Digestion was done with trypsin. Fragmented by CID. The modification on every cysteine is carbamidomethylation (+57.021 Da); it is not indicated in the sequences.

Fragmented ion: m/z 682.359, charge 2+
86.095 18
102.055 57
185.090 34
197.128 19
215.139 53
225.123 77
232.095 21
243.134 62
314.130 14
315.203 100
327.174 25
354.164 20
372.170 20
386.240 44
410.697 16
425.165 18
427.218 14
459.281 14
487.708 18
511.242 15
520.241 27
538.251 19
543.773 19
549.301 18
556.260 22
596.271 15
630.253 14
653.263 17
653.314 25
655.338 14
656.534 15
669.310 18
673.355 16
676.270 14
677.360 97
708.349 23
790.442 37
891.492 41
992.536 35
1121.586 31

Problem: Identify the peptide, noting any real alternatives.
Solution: ELETTLGAYAPAK [99%]

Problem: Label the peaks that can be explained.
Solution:
ion	m/z
imm L/I	86.095
a1	102.055
a2	215.139
b2-18	225.123
b2	243.134
y3	315.203
b3-18	354.164
b3	372.170
y4	386.240
y5	549.301
b5-18	556.260
precursor-18(2+)	673.355
y7	677.360
y8	790.442
y9	891.492
y10	992.536
y11	1121.586

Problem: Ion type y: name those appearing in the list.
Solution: y3, y4, y5, y7, y8, y9, y10 and y11.

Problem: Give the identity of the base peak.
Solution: m/z 315.203 is assigned as y3, that is, the last 3 residues (PAK), charge 1+.

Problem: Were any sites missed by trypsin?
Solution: It has none.

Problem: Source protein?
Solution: Transcriptional regulator GfcR (pyrE, I3R3J5), residues 112 to 124.